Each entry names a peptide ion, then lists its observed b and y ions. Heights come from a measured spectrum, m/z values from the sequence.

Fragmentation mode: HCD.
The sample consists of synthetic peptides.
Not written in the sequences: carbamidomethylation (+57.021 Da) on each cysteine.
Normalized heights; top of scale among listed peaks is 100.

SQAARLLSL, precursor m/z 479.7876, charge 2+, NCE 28
132.1019 : 15% y(1)
216.0979 : 61% b(2)
219.1339 : 43% y(2)
257.6403 : 1% b(5)++
287.1350 : 10% b(3)
314.1823 : 4% b(6)++
370.7243 : 2% b(7)++
414.2403 : 2% b(8)++
436.2716 : 1% y(8)++
514.2732 : 5% b(5)
601.4032 : 5% y(5)
627.3573 : 10% b(6)
672.4403 : 21% y(6)
740.4413 : 27% b(7)
743.4774 : 100% y(7)
827.4734 : 8% b(8)

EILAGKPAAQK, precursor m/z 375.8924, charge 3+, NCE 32
147.1128 : 10% y(1)
243.1339 : 5% b(2)
257.6528 : 9% y(5)++
275.1714 : 6% y(2)
321.7003 : 4% y(6)++
346.2085 : 12% y(3)
350.2110 : 7% y(7)++
385.7296 : 30% y(8)++
417.2456 : 9% y(4)
442.2716 : 6% y(9)++
514.2984 : 100% y(5)
642.3933 : 3% y(6)
699.4148 : 14% y(7)
770.4519 : 8% y(8)

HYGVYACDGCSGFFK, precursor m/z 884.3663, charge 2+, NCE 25
147.1128 : 8% y(1)
294.1812 : 20% y(2)
301.1295 : 99% b(2)
358.1510 : 15% b(3)
441.2496 : 5% y(3)
457.2194 : 46% b(4)
498.2711 : 4% y(4)
620.2827 : 18% b(5)
691.3198 : 17% b(6)
802.3552 : 36% y(7)
815.8369 : 20% y(14)++
966.3774 : 17% b(8)
1077.4128 : 33% y(9)
1148.4500 : 32% y(10)
1311.5133 : 54% y(11)
1467.6031 : 100% y(13)
1474.5514 : 23% b(13)
1621.6199 : 7% b(14)
1630.6665 : 25% y(14)

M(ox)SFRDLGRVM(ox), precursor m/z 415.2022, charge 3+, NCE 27
166.0532 : 19% y(1)
235.0747 : 5% b(2)
239.6257 : 2% y(4)++
265.1216 : 6% y(2)
296.1678 : 2% y(5)++
327.1392 : 3% b(5)++
421.2228 : 5% y(3)
431.7318 : 21% y(7)++
478.2442 : 100% y(4)
490.2426 : 3% b(8)++
505.2660 : 60% y(8)++
539.7767 : 42% b(9)++
548.7820 : 90% y(9)++
591.3283 : 9% y(5)
653.2712 : 5% b(5)
706.3552 : 6% y(6)

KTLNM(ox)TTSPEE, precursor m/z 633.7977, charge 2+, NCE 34
148.0604 : 33% y(1)
230.1499 : 2% b(2)
277.1030 : 9% y(2)
302.6598 : 1% b(5)++
343.2340 : 3% b(3)
353.1836 : 2% b(6)++
374.1558 : 100% y(3)
403.7075 : 2% b(7)++
457.2769 : 2% b(4)
461.1878 : 13% y(4)
495.7499 : 1% b(9)++
560.2712 : 2% b(10)++
604.3123 : 4% b(5)
705.3600 : 4% b(6)
806.4077 : 8% b(7)
893.4397 : 35% b(8)
1119.5350 : 6% b(10)

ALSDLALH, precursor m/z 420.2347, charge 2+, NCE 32
156.0768 : 100% y(1)
185.1284 : 30% b(2)
269.1608 : 36% y(2)
272.1605 : 3% b(3)
340.1979 : 15% y(3)
387.1874 : 36% b(4)
453.2820 : 16% y(4)
500.2715 : 8% b(5)
568.3090 : 11% y(5)
655.3409 : 42% y(6)

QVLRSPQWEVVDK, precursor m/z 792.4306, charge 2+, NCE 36
147.1128 : 79% y(1)
262.1397 : 100% y(2)
361.2082 : 57% y(3)
460.2766 : 22% y(4)
498.2747 : 13% b(8)++
562.7960 : 16% b(9)++
728.4014 : 39% y(12)++
775.3985 : 16% y(6)
809.4628 : 53% b(7)
995.5421 : 27% b(8)
1124.5847 : 92% b(9)
1223.6531 : 26% b(10)
1322.7216 : 18% b(11)
1437.7485 : 17% b(12)

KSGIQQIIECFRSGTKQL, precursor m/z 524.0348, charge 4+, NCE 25
132.1019 : 12% y(1)
257.6528 : 7% b(5)++
260.1605 : 2% y(2)
321.6821 : 13% b(6)++
378.2242 : 7% b(7)++
386.2398 : 9% b(4)
446.8993 : 10% y(11)+++
468.7667 : 2% y(8)++
484.5940 : 2% y(12)+++
514.2984 : 12% b(5)
527.2802 : 1% y(13)+++
548.7820 : 10% y(9)++
613.3033 : 48% y(10)++
642.3569 : 30% b(6)
655.6790 : 2% y(17)+++
669.8453 : 100% y(11)++
726.3874 : 24% y(12)++
755.4410 : 11% b(7)
790.4167 : 9% y(13)++
917.4857 : 1% b(16)++

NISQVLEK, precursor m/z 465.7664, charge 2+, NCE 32
147.1128 : 11% y(1)
228.1343 : 19% b(2)
276.1554 : 13% y(2)
315.1663 : 30% b(3)
389.2395 : 25% y(3)
408.7449 : 2% y(7)++
488.3079 : 15% y(4)
616.3665 : 11% y(5)
703.3985 : 100% y(6)
816.4825 : 5% y(7)

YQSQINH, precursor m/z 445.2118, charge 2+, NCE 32
156.0768 : 68% y(1)
270.1197 : 81% y(2)
292.1292 : 35% b(2)
379.1612 : 11% b(3)
383.2037 : 34% y(3)
511.2623 : 9% y(4)
598.2944 : 100% y(5)
726.3529 : 12% y(6)

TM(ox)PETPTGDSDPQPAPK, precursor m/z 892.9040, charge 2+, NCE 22
244.1656 : 3% y(2)
249.0903 : 14% b(2)
412.2554 : 3% y(4)
475.1857 : 4% b(4)
576.2334 : 10% b(5)
637.3668 : 11% y(6)
655.8148 : 1% y(13)++
768.8625 : 100% y(15)++
839.4258 : 2% y(8)
1011.4742 : 1% y(10)
1148.4412 : 4% b(11)
1209.5746 : 17% y(12)
1310.6223 : 4% y(13)
1536.7177 : 11% y(15)